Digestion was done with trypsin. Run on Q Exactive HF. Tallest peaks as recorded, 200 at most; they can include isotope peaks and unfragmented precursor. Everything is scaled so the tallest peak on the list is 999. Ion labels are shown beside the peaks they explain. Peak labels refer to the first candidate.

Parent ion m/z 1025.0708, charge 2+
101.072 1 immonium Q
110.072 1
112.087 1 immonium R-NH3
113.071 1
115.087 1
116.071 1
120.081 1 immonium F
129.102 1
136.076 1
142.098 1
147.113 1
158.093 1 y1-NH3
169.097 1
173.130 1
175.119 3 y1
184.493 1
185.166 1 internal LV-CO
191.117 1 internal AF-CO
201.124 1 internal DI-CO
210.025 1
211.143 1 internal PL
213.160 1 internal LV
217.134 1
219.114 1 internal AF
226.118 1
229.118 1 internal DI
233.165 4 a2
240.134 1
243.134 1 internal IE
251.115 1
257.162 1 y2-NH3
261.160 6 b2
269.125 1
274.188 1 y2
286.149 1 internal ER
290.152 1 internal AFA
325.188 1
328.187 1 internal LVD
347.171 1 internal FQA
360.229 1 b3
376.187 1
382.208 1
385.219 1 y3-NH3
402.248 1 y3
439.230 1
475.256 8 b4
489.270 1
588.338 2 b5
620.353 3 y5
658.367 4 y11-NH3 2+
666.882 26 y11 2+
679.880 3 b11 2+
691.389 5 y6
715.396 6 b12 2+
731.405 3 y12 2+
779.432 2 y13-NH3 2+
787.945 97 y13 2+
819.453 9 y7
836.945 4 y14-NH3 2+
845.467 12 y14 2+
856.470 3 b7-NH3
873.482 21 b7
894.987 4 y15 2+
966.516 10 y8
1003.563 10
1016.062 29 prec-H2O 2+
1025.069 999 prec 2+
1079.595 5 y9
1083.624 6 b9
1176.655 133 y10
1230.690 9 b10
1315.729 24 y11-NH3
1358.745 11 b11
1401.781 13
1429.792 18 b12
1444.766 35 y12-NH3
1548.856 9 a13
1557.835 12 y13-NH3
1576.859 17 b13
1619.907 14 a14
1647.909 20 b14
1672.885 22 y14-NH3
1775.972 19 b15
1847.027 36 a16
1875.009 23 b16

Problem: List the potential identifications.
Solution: FLVDIERPLFQAFAQVR (confidence 99%)

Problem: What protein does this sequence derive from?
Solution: Pyrophosphate--fructose 6-phosphate 1-phosphotransferase (BN1205_067980, B9Q857, Toxoplasma gondii), residues 543 to 559.